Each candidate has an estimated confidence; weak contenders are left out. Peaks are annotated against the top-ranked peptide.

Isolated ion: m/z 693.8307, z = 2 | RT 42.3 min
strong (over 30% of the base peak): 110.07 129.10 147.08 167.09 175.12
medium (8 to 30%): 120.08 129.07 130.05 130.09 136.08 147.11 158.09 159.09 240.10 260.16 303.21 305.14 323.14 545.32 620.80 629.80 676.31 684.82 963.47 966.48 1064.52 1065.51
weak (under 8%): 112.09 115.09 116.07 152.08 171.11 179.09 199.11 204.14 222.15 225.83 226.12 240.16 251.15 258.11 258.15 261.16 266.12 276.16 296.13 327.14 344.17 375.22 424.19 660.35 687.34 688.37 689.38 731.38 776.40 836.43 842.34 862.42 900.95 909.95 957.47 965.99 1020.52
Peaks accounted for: immonium H at 110.07; immonium R-NH3 at 112.09; b_2 at 129.07; y_1-NH3 at 158.09; immonium W at 159.09; y_1 at 175.12; internal ADA at 258.11; b_3-H2O at 305.14; b_3 at 323.14; y_2-NH3 at 344.17; b_4 at 424.19; y_4 at 545.32; y_10-H2O²⁺ at 620.80; y_10²⁺ at 629.80; y_5 at 660.35; p-H2O²⁺ at 684.82; y_6 at 731.38; b_8 at 842.34; y_7 at 862.42; y_8 at 963.47; y_9 at 1064.52
Possible peptides: {"GAH(+57.02)TTMADALWR": "probable, 90%"}
PTMs: carbamidomethylation on H3; Explained intensity: 39%; Protein match: Protein polybromo-1 (PBRM1, Q86U86); Protein positions: 1657-1668; Taxon: Homo sapiens; Precursor neutral mass: 1385.647 Da; Stretches of unproven order: G1-A2, A9-W11

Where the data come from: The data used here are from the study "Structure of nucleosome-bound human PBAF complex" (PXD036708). Organism: Homo sapiens. Sample details: strain: Expi293F; material: purified recombinant PBAF complex bound to acetylated nucleosome; treatment: DSS cross-linking with ADP-BeF3. Cleavage enzyme: trypsin. Precursors were fragmented using HCD; instrument: Q Exactive.